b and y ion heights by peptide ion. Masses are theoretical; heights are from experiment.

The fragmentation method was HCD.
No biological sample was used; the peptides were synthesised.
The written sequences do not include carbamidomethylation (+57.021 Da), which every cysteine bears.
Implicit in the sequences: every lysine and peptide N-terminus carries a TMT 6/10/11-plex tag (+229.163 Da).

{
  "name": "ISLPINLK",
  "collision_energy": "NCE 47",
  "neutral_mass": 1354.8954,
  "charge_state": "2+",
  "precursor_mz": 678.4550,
  "mass_to_charge": [343.254, 376.276, 430.286, 489.360, 543.370, 603.403, 640.423, 716.487, 753.507, 813.540, 867.550, 926.624, 1013.656],
  "intensity": [56, 34, 100, 21, 38, 27, 5, 7, 6, 30, 5, 2, 4],
  "assignment": ["b1", "y1", "b2", "y2", "b3", "y3", "b4", "y4", "b5", "y5", "b6", "y6", "y7"]
}

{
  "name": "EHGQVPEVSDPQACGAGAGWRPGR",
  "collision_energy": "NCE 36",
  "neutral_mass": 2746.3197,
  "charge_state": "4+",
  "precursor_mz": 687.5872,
  "mass_to_charge": [175.119, 248.639, 277.150, 329.193, 341.180, 359.213, 390.714, 480.902, 492.760, 496.272, 503.761, 553.293, 572.775, 608.294, 656.643, 672.323, 681.352, 720.849, 778.363, 780.420, 821.879, 856.454, 871.413, 935.934, 984.461, 1006.516, 1215.580, 1307.643],
  "intensity": [2, 4, 3, 6, 40, 3, 9, 4, 2, 6, 3, 12, 3, 7, 2, 3, 28, 100, 3, 18, 10, 1, 13, 7, 24, 2, 1, 1],
  "assignment": ["y1", "b2²⁺", "b3²⁺", "y3", "b4²⁺", "b1", "b5²⁺", "y14³⁺", "y10²⁺", "b2", "b7²⁺", "b3", "y11²⁺", "y12²⁺", "y19³⁺", "y13²⁺", "b4", "y14²⁺", "y15²⁺", "b5", "y16²⁺", "y8", "y17²⁺", "y18²⁺", "y19²⁺", "b7", "y12", "b10"]
}

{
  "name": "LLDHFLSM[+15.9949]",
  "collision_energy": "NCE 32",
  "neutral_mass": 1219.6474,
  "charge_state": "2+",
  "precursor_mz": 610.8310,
  "mass_to_charge": [166.053, 253.085, 343.254, 354.716, 366.169, 428.250, 456.338, 484.792, 513.238, 528.308, 571.365, 650.297, 708.424, 855.493, 968.577, 1055.609],
  "intensity": [18, 32, 4, 100, 8, 75, 4, 22, 4, 17, 53, 2, 77, 25, 14, 2],
  "assignment": ["y1", "y2", "b1", "b4²⁺", "y3", "b5²⁺", "b2", "b6²⁺", "y4", "b7²⁺", "b3", "y5", "b4", "b5", "b6", "b7"]
}

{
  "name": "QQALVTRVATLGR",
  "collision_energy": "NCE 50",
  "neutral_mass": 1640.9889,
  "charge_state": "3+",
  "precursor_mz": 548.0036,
  "mass_to_charge": [175.119, 232.140, 345.224, 358.229, 386.743, 437.267, 446.272, 486.287, 486.801, 513.817, 517.309, 543.343, 557.324, 563.351, 578.862, 598.869, 616.378, 642.891, 649.393, 670.409, 734.446, 769.477, 772.479, 870.525],
  "intensity": [74, 14, 10, 57, 1, 2, 12, 100, 1, 10, 26, 1, 97, 4, 2, 2, 23, 1, 1, 49, 2, 16, 1, 5],
  "assignment": ["y1", "y2", "y3", "b1", "y7²⁺", "y8²⁺", "y4", "b2", "y9²⁺", "b7²⁺", "y5", "y10²⁺", "b3", "b8²⁺", "y11²⁺", "b9²⁺", "y6", "y12²⁺", "b10²⁺", "b4", "b12²⁺", "b5", "y7", "b6"]
}

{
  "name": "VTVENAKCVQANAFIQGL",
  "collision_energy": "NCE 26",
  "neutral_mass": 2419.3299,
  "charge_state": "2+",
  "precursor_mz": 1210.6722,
  "mass_to_charge": [317.182, 329.239, 529.355, 577.334, 658.397, 730.421, 762.414, 772.440, 794.450, 829.969, 833.452, 843.477, 886.990, 922.509, 961.510, 996.043, 1052.585, 1116.614, 1145.125, 1200.735, 1360.766, 1459.834, 1587.893],
  "intensity": [12, 12, 10, 4, 10, 5, 4, 5, 13, 12, 4, 7, 19, 51, 6, 80, 100, 81, 19, 7, 3, 5, 3],
  "assignment": ["y3", "b1", "b3", "y5", "b4", "b9²⁺", "y7", "b5", "b10²⁺", "b11²⁺", "y8", "b6", "b12²⁺", "b13²⁺", "y9", "b14²⁺", "b15²⁺", "b16²⁺", "b17²⁺", "b7", "b8", "b9", "b10"]
}

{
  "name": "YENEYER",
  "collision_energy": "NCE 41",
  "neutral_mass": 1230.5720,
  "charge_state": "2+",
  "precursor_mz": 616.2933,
  "mass_to_charge": [175.119, 304.162, 393.234, 467.225, 522.276, 596.267, 636.319, 710.310, 765.362, 839.353, 928.425],
  "intensity": [100, 7, 23, 28, 30, 7, 49, 23, 75, 14, 15],
  "assignment": ["y1", "y2", "b1", "y3", "b2", "y4", "b3", "y5", "b4", "y6", "b5"]
}

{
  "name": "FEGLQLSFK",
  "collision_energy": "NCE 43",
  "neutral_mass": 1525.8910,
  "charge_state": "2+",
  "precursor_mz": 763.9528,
  "mass_to_charge": [376.276, 377.239, 506.281, 523.344, 563.303, 610.376, 676.387, 723.460, 804.445, 851.519, 917.529, 964.603, 1004.561, 1021.624, 1150.667, 1151.630],
  "intensity": [80, 68, 89, 45, 93, 74, 82, 37, 100, 22, 33, 6, 22, 19, 11, 5],
  "assignment": ["y1", "b1", "b2", "y2", "b3", "y3", "b4", "y4", "b5", "y5", "b6", "y6", "b7", "y7", "y8", "b8"]
}

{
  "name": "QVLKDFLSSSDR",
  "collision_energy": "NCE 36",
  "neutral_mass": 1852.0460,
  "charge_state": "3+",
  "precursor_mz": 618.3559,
  "mass_to_charge": [120.081, 175.119, 290.146, 358.229, 377.178, 457.297, 464.210, 464.323, 521.837, 551.242, 570.381, 595.371, 642.343, 664.326, 695.429, 698.885, 738.945, 748.420, 782.461, 811.394, 839.974, 926.421, 1283.679, 1495.832],
  "intensity": [4, 100, 2, 25, 1, 13, 4, 11, 74, 10, 7, 27, 7, 7, 13, 14, 7, 21, 5, 38, 63, 8, 1, 1],
  "assignment": ["immonium F", "y1", "y2", "b1", "y3", "b2", "y4", "b4²⁺", "b5²⁺", "y5", "b3", "b6²⁺", "y9²⁺", "y6", "b8²⁺", "y10²⁺", "b9²⁺", "y11²⁺", "b10²⁺", "y7", "b11²⁺", "y8", "y9", "y11"]
}

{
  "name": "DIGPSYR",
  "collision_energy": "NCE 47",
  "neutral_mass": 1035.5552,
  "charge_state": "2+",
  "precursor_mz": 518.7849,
  "mass_to_charge": [175.119, 338.182, 345.197, 425.214, 458.281, 515.303, 522.267, 579.289, 612.355, 692.373, 699.387],
  "intensity": [69, 10, 100, 2, 26, 81, 8, 14, 6, 55, 13],
  "assignment": ["y1", "y2", "b1", "y3", "b2", "b3", "y4", "y5", "b4", "y6", "b5"]
}

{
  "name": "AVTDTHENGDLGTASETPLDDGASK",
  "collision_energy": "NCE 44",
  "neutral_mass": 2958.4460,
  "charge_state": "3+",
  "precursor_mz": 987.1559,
  "mass_to_charge": [301.207, 376.276, 400.276, 427.732, 463.308, 492.253, 501.323, 534.345, 549.275, 577.786, 591.366, 616.350, 635.299, 706.393, 717.398, 720.352, 821.420, 854.457, 934.504, 983.500, 1031.557, 1097.542, 1269.591],
  "intensity": [27, 26, 21, 16, 19, 13, 11, 7, 5, 6, 29, 100, 19, 12, 56, 1, 10, 7, 4, 4, 10, 1, 4],
  "assignment": ["b1", "y1", "b2", "b6²⁺", "y2", "b7²⁺", "b3", "y3", "b8²⁺", "b9²⁺", "y4", "b4", "b10²⁺", "y5", "b5", "b12²⁺", "y6", "b6", "y7", "b7", "y8", "b8", "b10"]
}

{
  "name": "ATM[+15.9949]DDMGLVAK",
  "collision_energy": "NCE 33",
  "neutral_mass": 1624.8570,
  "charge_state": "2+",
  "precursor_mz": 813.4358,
  "mass_to_charge": [301.207, 376.276, 402.255, 447.313, 546.381, 659.465, 664.317, 716.487, 779.344, 847.527, 962.554, 967.406, 1077.581, 1080.490, 1179.559, 1250.596, 1325.664],
  "intensity": [63, 100, 36, 94, 52, 13, 27, 40, 39, 82, 47, 11, 19, 17, 15, 11, 6],
  "assignment": ["b1", "y1", "b2", "y2", "y3", "y4", "b4", "y5", "b5", "y6", "y7", "b7", "y8", "b8", "b9", "b10", "y10"]
}

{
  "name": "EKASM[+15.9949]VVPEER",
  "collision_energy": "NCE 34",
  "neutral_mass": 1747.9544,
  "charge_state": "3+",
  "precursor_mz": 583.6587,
  "mass_to_charge": [175.119, 265.632, 304.162, 358.739, 359.213, 394.258, 437.774, 511.291, 530.257, 560.825, 610.360, 629.325, 695.882, 723.407, 728.394, 787.929, 875.429, 1033.498, 1219.712],
  "intensity": [38, 1, 100, 6, 5, 9, 11, 15, 17, 31, 59, 5, 3, 31, 8, 6, 1, 1, 2],
  "assignment": ["y1", "y4²⁺", "y2", "b2²⁺", "b1", "b3²⁺", "b4²⁺", "b5²⁺", "y4", "b6²⁺", "b7²⁺", "y5", "y10²⁺", "b9²⁺", "y6", "b10²⁺", "y7", "y9", "b7"]
}

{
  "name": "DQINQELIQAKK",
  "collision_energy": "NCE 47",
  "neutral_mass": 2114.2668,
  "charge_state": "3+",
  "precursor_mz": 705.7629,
  "mass_to_charge": [345.197, 376.276, 402.789, 466.818, 473.256, 586.340, 700.383, 733.534, 804.571, 828.441, 932.629, 957.484, 1045.713, 1070.568, 1183.652],
  "intensity": [72, 39, 3, 5, 100, 34, 41, 9, 11, 28, 11, 36, 5, 13, 4],
  "assignment": ["b1", "y1", "y3²⁺", "y4²⁺", "b2", "b3", "b4", "y2", "y3", "b5", "y4", "b6", "y5", "b7", "b8"]
}